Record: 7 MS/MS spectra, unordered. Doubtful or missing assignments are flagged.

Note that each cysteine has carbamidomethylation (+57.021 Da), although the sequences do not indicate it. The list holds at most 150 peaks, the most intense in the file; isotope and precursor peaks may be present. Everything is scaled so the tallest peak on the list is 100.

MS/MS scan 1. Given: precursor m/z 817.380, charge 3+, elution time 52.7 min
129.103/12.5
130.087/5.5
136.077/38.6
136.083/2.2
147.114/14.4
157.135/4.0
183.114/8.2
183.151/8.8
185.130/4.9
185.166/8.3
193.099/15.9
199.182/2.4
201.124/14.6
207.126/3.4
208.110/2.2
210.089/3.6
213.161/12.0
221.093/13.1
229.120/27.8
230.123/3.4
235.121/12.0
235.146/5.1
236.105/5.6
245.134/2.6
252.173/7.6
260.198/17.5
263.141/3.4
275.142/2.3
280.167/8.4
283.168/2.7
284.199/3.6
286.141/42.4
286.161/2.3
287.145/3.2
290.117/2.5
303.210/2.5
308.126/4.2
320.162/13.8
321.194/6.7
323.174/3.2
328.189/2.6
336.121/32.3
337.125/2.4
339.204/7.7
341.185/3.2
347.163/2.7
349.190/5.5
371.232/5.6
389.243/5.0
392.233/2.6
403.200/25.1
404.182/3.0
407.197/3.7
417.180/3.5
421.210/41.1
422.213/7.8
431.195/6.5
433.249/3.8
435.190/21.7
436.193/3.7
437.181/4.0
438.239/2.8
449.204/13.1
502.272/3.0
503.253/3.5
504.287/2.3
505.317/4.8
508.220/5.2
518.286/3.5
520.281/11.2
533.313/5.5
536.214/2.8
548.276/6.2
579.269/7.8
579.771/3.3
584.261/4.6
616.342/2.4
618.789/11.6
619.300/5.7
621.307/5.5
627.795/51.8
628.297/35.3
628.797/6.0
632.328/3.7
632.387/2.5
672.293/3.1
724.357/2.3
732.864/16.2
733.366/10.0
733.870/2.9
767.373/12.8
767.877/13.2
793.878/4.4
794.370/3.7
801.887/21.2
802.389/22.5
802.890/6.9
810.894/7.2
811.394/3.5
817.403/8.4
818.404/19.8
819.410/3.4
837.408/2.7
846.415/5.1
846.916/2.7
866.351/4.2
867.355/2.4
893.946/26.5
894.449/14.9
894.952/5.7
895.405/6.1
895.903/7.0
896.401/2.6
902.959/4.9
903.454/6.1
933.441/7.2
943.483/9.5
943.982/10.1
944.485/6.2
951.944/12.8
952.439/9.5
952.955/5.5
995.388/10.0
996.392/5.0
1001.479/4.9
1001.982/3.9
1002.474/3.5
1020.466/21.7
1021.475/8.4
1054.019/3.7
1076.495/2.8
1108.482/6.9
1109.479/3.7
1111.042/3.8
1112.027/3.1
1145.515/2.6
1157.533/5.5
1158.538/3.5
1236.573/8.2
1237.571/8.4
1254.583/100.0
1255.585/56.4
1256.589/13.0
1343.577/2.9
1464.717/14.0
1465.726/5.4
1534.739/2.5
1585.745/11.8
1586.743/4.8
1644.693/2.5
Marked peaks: 129.103 (y1-18), 130.087 (y1-17), 136.077 (Imm-Y), 147.114 (y1), 157.135 (internal LA-28), 185.130 (internal LA), 185.166 (internal VL-28), 193.099 (internal GY-28), 201.124 (a2), 207.126 (internal PH-28), 213.161 (internal VL), 221.093 (internal GY), 229.120 (b2), 230.123 (b2+i), 235.121 (internal PH), 235.146 (internal YV-28), 260.198 (y2), 263.141 (internal YV), 284.199 (internal VLA), 286.141 (b3), 287.145 (b3+i), 320.162 (internal GYV), 336.121 (internal DGY), 337.125 (internal DGY+i), 371.232 (y3-18), 389.243 (y3), 421.210 (a4), 422.213 (a4+i), 431.195 (b4-18), 433.249 (internal GYVL), 435.190 (internal DGYV), 436.193 (internal DGYV+i), 437.181 (internal PHSD), 449.204 (b4), 518.286 (y4), 520.281 (a5), 548.276 (b5), 579.269 (y9^2), 579.771 (y9^2+i), 618.789 (y10-18^2), 627.795 (y10^2), 628.297 (y10^2+i), 628.797 (y10^2+2i), 632.328 (y5), 724.357 (y12-17^2), 732.864 (y12^2), 733.366 (y12^2+i), 733.870 (y12^2+2i), 767.373 (y13-98^2), 767.877 (y13-98^2+i), 810.894 (y14-98^2), 811.394 (y14-98^2+i), 846.415 (y15-98^2), 846.916 (y15-98^2+i), 895.405 (y15^2), 895.903 (y15^2+i), 896.401 (y15^2+2i), 902.959 (y16-98^2), 903.454 (y16-98^2+i), 933.441 (y7), 951.944 (y16^2), 952.439 (y16^2+i), 1001.479 (y17^2), 1001.982 (y17^2+i), 1002.474 (y17^2+2i), 1020.466 (y8), 1021.475 (y8+i), 1157.533 (y9), 1158.538 (y9+i), 1236.573 (y10-18), 1237.571 (y10-18+i), 1254.583 (y10), 1255.585 (y10+i), 1256.589 (y10+2i), 1464.717 (y12), 1465.726 (y12+i)
Rank 1: LDGYVLASS[+79.9663]PIPHSDWNEELK (prob. 95%)
Cleavages seen: 15 of 20; Neutral mass: 2449.118 Da

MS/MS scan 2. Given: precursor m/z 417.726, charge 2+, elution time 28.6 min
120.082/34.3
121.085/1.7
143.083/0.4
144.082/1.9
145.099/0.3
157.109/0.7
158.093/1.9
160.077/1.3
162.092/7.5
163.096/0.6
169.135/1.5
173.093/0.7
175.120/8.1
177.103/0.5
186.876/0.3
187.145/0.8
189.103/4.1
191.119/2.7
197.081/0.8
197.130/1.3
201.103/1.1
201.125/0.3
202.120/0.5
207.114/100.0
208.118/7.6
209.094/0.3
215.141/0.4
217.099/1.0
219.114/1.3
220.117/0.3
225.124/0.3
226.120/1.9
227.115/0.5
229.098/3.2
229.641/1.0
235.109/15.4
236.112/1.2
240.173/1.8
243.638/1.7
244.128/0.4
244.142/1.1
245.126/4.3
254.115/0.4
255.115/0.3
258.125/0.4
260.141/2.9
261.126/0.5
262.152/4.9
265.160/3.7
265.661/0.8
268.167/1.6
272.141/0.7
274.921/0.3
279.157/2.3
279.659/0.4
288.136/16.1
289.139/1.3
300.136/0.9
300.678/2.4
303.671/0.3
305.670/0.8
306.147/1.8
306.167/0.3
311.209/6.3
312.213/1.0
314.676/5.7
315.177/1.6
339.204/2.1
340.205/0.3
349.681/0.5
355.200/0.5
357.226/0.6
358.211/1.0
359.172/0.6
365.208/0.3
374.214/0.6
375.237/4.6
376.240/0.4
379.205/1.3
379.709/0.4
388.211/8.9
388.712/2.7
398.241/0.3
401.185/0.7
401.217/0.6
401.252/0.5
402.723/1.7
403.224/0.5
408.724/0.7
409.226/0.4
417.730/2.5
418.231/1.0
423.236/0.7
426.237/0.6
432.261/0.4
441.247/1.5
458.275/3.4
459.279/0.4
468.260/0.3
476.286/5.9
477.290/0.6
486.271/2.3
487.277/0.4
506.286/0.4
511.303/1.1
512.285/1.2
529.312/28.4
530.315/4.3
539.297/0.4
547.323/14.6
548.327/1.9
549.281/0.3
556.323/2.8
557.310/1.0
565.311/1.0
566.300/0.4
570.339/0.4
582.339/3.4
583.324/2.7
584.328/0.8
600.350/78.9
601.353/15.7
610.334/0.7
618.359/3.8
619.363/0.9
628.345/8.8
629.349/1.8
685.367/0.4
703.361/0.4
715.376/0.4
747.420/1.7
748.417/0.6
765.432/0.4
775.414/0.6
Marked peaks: 120.082 (Imm-F), 121.085 (Imm-F+i), 143.083 (internal AA), 157.109 (y1-18), 158.093 (y1-17), 169.135 (internal T[-18.0106]I-28), 175.120 (y1), 191.119 (internal FA-28), 197.130 (internal T[-18.0106]I), 201.125 (internal IS), 207.114 (a2), 208.118 (a2+i), 217.099 (b2-18), 219.114 (internal FA), 220.117 (internal FA+i), 226.120 (internal AAT[-18.0106]), 229.641 (y4^2), 235.109 (b2), 236.112 (b2+i), 244.142 (y2-18), 245.126 (y2-17), 262.152 (y2), 265.160 (y5^2), 265.661 (y5^2+i), 268.167 (internal AT[-18.0106]I), 288.136 (b3-18), 289.139 (b3-18+i), 300.678 (y6^2), 306.147 (b3), 339.204 (internal AAT[-18.0106]I), 340.205 (internal AAT[-18.0106]I+i), 355.200 (internal AT[-18.0106]IS), 357.226 (y3-18), 358.211 (y3-17), 359.172 (b4-18), 365.208 (y7-18^2), 374.214 (y7^2), 375.237 (y3), 376.240 (y3+i), 408.724 (prec-18^2), 409.226 (prec-18^2+i), 417.730 (prec^2), 418.231 (prec^2+i), 441.247 (y4-17), 458.275 (y4), 459.279 (y4+i), 511.303 (y5-18), 512.285 (y5-17), 529.312 (y5), 530.315 (y5+i), 582.339 (y6-18), 583.324 (y6-17), 584.328 (y6-17+i), 600.350 (y6), 601.353 (y6+i), 747.420 (y7), 748.417 (y7+i)
Rank 1: SFAAT[-18.0106]ISR (prob. 90%)
Cleavages seen: 7 of 7; Neutral mass: 833.437 Da

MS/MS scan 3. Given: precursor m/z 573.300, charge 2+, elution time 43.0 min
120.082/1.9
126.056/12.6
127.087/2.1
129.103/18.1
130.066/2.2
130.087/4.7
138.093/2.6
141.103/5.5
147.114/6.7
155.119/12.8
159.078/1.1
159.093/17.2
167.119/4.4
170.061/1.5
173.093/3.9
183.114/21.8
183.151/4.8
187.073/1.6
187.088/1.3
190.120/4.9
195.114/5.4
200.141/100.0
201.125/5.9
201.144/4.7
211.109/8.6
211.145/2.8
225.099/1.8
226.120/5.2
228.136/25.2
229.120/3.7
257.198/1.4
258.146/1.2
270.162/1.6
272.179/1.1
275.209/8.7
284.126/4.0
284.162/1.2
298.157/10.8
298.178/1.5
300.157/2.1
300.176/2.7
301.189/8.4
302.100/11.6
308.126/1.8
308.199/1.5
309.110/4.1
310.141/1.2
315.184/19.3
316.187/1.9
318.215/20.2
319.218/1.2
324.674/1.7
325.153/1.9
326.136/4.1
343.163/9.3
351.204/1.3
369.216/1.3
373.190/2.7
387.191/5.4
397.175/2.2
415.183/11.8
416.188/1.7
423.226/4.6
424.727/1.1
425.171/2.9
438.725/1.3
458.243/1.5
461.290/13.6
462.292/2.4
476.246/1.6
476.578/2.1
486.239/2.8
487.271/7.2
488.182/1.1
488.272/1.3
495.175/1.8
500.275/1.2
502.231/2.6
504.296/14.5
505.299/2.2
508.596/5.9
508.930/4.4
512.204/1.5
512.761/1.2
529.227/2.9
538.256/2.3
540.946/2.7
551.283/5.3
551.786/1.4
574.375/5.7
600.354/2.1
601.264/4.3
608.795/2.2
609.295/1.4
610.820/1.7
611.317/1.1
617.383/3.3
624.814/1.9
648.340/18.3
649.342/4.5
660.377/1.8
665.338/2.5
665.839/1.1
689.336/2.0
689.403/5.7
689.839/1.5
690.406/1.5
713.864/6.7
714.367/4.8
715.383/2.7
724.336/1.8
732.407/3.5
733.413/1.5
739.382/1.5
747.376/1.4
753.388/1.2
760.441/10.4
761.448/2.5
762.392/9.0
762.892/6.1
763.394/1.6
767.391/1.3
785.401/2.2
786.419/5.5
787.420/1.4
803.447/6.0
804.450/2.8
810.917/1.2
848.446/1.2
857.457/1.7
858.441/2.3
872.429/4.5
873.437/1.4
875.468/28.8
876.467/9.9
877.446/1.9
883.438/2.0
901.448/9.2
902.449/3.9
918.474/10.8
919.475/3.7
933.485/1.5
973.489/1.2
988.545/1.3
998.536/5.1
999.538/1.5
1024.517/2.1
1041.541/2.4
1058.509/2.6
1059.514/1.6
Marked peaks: 129.103 (y1-18), 130.087 (y1-17), 147.114 (y1), 159.078 (internal DA-28), 159.093 (Imm-W), 187.073 (internal DA), 200.141 (a2), 201.125 (internal LD-28), 201.144 (a2+i), 211.109 (b2-17), 228.136 (b2), 229.120 (internal LD), 300.157 (internal LDA), 301.189 (y2-17), 302.100 (internal DAD), 318.215 (y2), 319.218 (y2+i), 325.153 (b3-18), 326.136 (b3-17), 343.163 (b3), 397.175 (b4-17), 415.183 (internal LDAD), 416.188 (internal LDAD+i), 486.239 (internal ADIW), 487.271 (y3-17), 488.272 (y3-17+i), 504.296 (y3), 505.299 (y3+i), 512.204 (b5-17), 529.227 (b5), 600.354 (y4-17), 617.383 (y4), 715.383 (y5-17), 732.407 (y5), 733.413 (y5+i), 786.419 (y6-17), 787.420 (y6-17+i), 803.447 (y6), 804.450 (y6+i), 901.448 (y7-17), 902.449 (y7-17+i), 918.474 (y7), 919.475 (y7+i)
Rank 1: NLDADIWK[+43.0058]K (prob. 90%)
Cleavages seen: 7 of 8; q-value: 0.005; Neutral mass: 1144.585 Da

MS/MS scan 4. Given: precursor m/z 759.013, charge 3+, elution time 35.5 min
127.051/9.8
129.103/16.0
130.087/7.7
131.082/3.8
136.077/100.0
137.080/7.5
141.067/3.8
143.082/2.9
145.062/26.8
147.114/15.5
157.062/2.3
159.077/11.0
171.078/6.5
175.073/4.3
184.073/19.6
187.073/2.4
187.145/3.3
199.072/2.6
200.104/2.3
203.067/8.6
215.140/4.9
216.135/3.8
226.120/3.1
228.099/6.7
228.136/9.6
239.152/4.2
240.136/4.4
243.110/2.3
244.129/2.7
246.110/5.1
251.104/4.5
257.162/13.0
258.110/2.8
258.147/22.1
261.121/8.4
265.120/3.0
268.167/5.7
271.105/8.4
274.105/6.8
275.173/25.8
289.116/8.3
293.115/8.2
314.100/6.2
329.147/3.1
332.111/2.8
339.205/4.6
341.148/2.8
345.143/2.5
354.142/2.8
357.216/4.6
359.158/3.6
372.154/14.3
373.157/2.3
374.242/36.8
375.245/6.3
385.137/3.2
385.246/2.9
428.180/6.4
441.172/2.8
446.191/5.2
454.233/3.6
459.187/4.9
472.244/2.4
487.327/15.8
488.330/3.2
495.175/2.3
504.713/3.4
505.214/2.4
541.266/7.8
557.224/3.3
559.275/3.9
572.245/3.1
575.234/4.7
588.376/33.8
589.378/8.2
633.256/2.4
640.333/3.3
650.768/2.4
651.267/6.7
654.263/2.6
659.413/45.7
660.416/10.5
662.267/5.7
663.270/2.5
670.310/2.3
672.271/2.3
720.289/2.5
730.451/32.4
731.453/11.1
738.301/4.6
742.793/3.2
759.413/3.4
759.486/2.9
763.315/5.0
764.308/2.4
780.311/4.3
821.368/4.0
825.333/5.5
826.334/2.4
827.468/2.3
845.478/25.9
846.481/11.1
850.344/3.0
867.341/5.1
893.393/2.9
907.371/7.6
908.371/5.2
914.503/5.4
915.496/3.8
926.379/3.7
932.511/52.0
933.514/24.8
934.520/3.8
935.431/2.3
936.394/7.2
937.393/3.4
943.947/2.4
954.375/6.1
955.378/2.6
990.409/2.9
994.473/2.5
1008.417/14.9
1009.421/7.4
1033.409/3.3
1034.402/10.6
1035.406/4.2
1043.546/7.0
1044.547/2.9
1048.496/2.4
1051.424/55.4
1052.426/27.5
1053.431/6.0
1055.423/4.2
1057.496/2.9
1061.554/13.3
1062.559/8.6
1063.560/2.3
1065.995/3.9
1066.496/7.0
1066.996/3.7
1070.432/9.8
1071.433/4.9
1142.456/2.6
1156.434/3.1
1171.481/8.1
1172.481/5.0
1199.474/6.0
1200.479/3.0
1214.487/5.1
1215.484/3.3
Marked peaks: 129.103 (y1-18), 130.087 (y1-17), 136.077 (Imm-Y), 137.080 (Imm-Y+i), 143.082 (internal AA), 145.062 (b1), 147.114 (y1), 157.062 (internal SS-18), 159.077 (internal DA-28), 175.073 (internal SS), 184.073 (b2-18), 187.073 (internal DA), 187.145 (internal TI-28), 203.067 (internal SD), 215.140 (internal TI), 216.135 (internal SK), 226.120 (internal AAT-18), 228.099 (internal GST-18), 228.136 (internal VQ), 244.129 (internal AAT), 246.110 (internal GST), 257.162 (y2-18), 258.110 (internal DAA), 258.147 (y2-17), 261.121 (a3), 265.120 (internal YE-28), 271.105 (b3-18), 274.105 (internal SDA), 275.173 (y2), 289.116 (b3), 293.115 (internal YE), 314.100 (internal ESD-18), 332.111 (internal ESD), 345.143 (internal SDAA), 357.216 (y3-17), 359.158 (internal DAAT), 372.154 (b4-18), 373.157 (b4-18+i), 374.242 (y3), 375.245 (y3+i), 385.246 (internal ATIV), 459.187 (b5-18), 487.327 (y4), 488.330 (y4+i), 495.175 (internal DYES), 588.376 (y5), 589.378 (y5+i), 659.413 (y6), 660.416 (y6+i), 672.271 (b12^2), 730.451 (y7), 731.453 (y7+i), 821.368 (b8), 827.468 (y8-18), 845.478 (y8), 846.481 (y8+i), 914.503 (y9-18), 932.511 (y9), 933.514 (y9+i), 934.520 (y9+2i), 936.394 (b9), 937.393 (b9+i), 1033.409 (b10-18), 1034.402 (b10-17), 1035.406 (b10-17+i), 1043.546 (y10-18), 1044.547 (y10-18+i), 1051.424 (b10), 1052.426 (b10+i), 1053.431 (b10+2i), 1061.554 (y10), 1062.559 (y10+i), 1063.560 (y10+2i), 1065.995 (y20^2), 1066.496 (y20^2+i), 1066.996 (y20^2+2i), 1214.487 (b11), 1215.484 (b11+i)
Rank 1: [+43.0058]-TGSTSSKEDDYESDAATIVQK (prob. 85%); none of these (prob. 15%)
Cleavages seen: 15 of 20; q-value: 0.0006; Neutral mass: 2274.017 Da

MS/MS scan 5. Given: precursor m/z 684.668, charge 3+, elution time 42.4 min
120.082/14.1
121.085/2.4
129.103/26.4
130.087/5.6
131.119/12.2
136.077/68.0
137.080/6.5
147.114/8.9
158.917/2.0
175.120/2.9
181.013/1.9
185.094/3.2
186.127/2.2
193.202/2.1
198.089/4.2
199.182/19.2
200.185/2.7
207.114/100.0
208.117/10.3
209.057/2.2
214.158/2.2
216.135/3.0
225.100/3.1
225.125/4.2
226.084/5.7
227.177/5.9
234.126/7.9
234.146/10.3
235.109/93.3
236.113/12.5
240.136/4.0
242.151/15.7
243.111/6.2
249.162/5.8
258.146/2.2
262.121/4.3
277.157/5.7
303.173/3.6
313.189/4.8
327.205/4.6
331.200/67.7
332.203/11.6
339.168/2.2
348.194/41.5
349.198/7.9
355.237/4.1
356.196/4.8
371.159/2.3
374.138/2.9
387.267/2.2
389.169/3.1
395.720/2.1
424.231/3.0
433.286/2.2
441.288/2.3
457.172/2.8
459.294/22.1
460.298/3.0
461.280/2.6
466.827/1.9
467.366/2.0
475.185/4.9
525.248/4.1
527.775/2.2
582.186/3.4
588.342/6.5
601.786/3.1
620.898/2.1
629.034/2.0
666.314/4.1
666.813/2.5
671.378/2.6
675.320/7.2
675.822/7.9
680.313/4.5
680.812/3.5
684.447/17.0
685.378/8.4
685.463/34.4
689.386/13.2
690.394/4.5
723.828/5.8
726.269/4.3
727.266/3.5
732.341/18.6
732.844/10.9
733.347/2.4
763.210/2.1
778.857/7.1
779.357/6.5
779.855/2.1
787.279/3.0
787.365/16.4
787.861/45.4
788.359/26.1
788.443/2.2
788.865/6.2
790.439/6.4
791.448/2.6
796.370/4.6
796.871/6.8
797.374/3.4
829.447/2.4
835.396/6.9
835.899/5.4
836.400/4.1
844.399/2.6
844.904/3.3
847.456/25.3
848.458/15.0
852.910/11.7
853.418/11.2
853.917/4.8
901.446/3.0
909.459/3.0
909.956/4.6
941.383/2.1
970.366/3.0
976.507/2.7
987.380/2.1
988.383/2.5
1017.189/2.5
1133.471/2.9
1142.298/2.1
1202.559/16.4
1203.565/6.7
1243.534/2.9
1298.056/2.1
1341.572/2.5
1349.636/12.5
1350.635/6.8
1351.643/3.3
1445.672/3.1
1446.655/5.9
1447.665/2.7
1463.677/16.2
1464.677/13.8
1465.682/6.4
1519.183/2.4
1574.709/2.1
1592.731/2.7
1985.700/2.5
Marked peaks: 120.082 (Imm-F), 121.085 (Imm-F+i), 129.103 (y1-18), 130.087 (y1-17), 136.077 (Imm-Y), 137.080 (Imm-Y+i), 147.114 (y1), 185.094 (internal PS), 199.182 (internal LL-28), 200.185 (internal LL-28+i), 207.114 (a2), 208.117 (a2+i), 214.158 (internal LQ-28), 216.135 (y2-18), 227.177 (internal LL), 234.126 (internal NF-28), 234.146 (y2), 235.109 (b2), 236.113 (b2+i), 240.136 (internal EK-18), 242.151 (internal LQ), 243.111 (internal QN), 249.162 (internal YL-28), 258.146 (internal EK), 262.121 (internal NF), 277.157 (internal YL), 313.189 (y3-18), 331.200 (y3), 332.203 (y3+i), 348.194 (b3), 349.198 (b3+i), 355.237 (internal LLQ), 356.196 (internal LQN), 374.138 (internal FN[-17.0265]E), 389.169 (internal EGTT), 395.720 (y7^2), 424.231 (y8^2), 433.286 (a4), 441.288 (y4-18), 459.294 (y4), 460.298 (y4+i), 461.280 (b4), 588.342 (y5), 601.786 (y11^2), 666.314 (y12-18^2), 666.813 (y12-18^2+i), 671.378 (y6-18), 675.320 (y12^2), 675.822 (y12^2+i), 689.386 (y6), 690.394 (y6+i), 723.828 (y13-17^2), 732.341 (y13^2), 732.844 (y13^2+i), 733.347 (y13^2+2i), 787.365 (y14-18^2), 787.861 (y14-17^2), 788.359 (y14-17^2+i), 788.865 (y14-17^2+2i), 790.439 (y7), 791.448 (y7+i), 796.370 (y14^2), 796.871 (y14^2+i), 797.374 (y14^2+2i), 829.447 (y8-18), 844.399 (y15-17^2), 844.904 (y15-17^2+i), 847.456 (y8), 848.458 (y8+i), 852.910 (y15^2), 853.418 (y15^2+i), 853.917 (y15^2+2i), 909.459 (y16^2), 909.956 (y16^2+i), 976.507 (y9), 1202.559 (y11), 1203.565 (y11+i), 1349.636 (y12), 1350.635 (y12+i), 1351.643 (y12+2i), 1445.672 (y13-18), 1446.655 (b13-18), 1447.665 (b13-18+i), 1463.677 (y13), 1464.677 (y13+i), 1465.682 (y13+2i), 1574.709 (y14-17)
Rank 1: AYLLQNFN[-17.0265]EEGTTEKPSK (prob. 75%); none of these (prob. 25%)
Neutral mass: 2050.982 Da

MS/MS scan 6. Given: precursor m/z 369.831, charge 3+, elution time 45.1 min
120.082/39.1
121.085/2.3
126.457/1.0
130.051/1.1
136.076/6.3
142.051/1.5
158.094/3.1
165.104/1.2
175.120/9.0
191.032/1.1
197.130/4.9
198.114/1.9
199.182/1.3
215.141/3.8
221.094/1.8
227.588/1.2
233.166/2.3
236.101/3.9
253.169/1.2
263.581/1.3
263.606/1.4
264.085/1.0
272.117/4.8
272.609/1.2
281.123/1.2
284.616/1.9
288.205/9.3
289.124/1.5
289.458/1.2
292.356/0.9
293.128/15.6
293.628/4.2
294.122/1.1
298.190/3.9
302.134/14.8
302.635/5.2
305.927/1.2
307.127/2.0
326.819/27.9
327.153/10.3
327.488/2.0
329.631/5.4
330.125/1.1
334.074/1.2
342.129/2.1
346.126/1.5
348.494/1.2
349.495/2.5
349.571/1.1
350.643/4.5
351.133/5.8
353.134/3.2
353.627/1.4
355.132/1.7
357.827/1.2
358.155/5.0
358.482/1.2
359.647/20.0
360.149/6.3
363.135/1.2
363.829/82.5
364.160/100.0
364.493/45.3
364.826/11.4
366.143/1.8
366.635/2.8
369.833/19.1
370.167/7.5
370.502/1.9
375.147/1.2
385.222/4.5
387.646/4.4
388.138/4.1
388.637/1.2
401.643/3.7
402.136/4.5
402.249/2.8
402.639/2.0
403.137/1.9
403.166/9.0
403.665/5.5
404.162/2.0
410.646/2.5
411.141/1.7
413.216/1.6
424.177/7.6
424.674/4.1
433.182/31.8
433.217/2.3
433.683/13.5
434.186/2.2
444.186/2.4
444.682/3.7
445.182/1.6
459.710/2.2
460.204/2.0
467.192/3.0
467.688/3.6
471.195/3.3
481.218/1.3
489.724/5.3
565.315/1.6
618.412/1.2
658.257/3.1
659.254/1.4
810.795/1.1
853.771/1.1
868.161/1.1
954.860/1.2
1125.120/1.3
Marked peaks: 120.082 (Imm-F), 121.085 (Imm-F+i), 136.076 (Imm-Y), 158.094 (y1-17), 175.120 (y1), 215.141 (a2), 288.205 (y2), 289.124 (y6^3), 289.458 (y6^3+i), 326.819 (y7^3), 327.153 (y7^3+i), 327.488 (y7^3+2i), 350.643 (y5-18^2), 351.133 (y5-17^2), 359.647 (y5^2), 360.149 (y5^2+i), 363.829 (prec-18^3), 364.160 (prec-17^3), 364.493 (prec-17^3+i), 364.826 (prec-17^3+2i), 369.833 (prec^3), 370.167 (prec^3+i), 370.502 (prec^3+2i), 385.222 (y3-17), 402.249 (y3), 424.177 (y6-18^2), 424.674 (y6-18^2+i), 433.182 (y6^2), 433.683 (y6^2+i), 434.186 (y6^2+2i), 489.724 (y7^2), 565.315 (y4)
Rank 1: ELFDYNLR and a calcium ion in place of two protons (+37.947 Da), position not fixed by the fragments (prob. 90%)
Neutral mass: 1106.471 Da

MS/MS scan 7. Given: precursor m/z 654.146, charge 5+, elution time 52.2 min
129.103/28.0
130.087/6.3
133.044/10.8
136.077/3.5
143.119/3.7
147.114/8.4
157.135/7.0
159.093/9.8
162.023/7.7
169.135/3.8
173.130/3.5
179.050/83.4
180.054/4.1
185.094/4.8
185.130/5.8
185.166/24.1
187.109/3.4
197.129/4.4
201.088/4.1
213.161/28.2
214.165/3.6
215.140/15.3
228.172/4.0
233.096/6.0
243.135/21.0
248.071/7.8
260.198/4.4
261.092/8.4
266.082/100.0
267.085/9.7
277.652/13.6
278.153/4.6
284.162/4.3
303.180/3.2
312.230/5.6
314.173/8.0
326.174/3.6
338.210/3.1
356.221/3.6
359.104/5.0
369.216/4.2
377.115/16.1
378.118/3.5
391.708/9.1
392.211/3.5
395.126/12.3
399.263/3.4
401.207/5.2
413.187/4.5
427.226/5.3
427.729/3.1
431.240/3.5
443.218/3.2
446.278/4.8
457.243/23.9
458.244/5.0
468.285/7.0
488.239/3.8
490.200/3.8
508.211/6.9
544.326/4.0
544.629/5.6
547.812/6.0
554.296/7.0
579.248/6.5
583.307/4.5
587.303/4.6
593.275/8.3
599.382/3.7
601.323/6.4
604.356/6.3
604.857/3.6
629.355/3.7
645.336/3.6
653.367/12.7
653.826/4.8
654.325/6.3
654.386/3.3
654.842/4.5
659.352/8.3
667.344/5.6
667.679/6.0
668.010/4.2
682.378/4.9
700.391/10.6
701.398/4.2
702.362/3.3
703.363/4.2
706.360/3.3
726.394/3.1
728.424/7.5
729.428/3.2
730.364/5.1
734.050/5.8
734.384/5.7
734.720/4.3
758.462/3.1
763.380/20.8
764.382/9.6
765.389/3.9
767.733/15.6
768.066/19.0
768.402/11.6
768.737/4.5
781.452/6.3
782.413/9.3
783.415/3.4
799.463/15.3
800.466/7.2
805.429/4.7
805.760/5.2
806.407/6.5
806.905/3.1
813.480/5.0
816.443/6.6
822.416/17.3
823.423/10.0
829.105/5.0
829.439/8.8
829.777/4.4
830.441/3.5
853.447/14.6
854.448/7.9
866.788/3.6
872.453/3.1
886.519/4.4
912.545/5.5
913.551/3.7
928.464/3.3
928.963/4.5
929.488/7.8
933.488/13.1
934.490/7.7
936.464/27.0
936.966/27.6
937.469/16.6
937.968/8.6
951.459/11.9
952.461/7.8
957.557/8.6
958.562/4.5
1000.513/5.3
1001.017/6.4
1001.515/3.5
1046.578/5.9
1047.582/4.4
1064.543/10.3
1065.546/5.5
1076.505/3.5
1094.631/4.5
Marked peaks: 129.103 (y1-18), 130.087 (y1-17), 133.044 (Imm-C(cam)), 136.077 (Imm-Y), 147.114 (y1), 159.093 (Imm-W), 260.198 (y2), 277.652 (b5^2), 278.153 (b5^2+i), 314.173 (internal EAL), 326.174 (internal PVE), 391.708 (b7^2), 392.211 (b7^2+i), 427.226 (b8^2), 427.729 (b8^2+i), 446.278 (y3), 457.243 (b4), 458.244 (b4+i), 547.812 (y9^2), 554.296 (b5), 604.356 (y10^2), 604.857 (y10^2+i), 667.344 (y16^3), 667.679 (y16^3+i), 668.010 (y16^3+2i), 726.394 (y12^2), 734.050 (y18^3), 734.384 (y18^3+i), 734.720 (y18^3+2i), 758.462 (y6), 767.733 (y19^3), 768.066 (y19^3+i), 768.402 (y19^3+2i), 768.737 (y19^3+3i), 782.413 (b7), 783.415 (b7+i), 805.429 (y20^3), 805.760 (y20^3+i), 806.407 (y13^2), 806.905 (y13^2+i), 829.105 (y21^3), 829.439 (y21^3+i), 829.777 (y21^3+2i), 853.447 (b8), 854.448 (b8+i), 886.519 (y7), 936.464 (y15^2), 936.966 (y15^2+i), 937.469 (y15^2+2i), 937.968 (y15^2+3i), 957.557 (y8), 958.562 (y8+i), 1000.513 (y16^2), 1001.017 (y16^2+i), 1001.515 (y16^2+2i)
Rank 1: NKDVPVEALTTVKPYCN[+0.9840]EIHAQAQLWLK (prob. 95%)
Cleavages seen: 18 of 27; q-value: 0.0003; Neutral mass: 3265.694 Da

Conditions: Digested with trypsin. Instrument: Orbitrap Exploris 480 (fragmentation by HCD).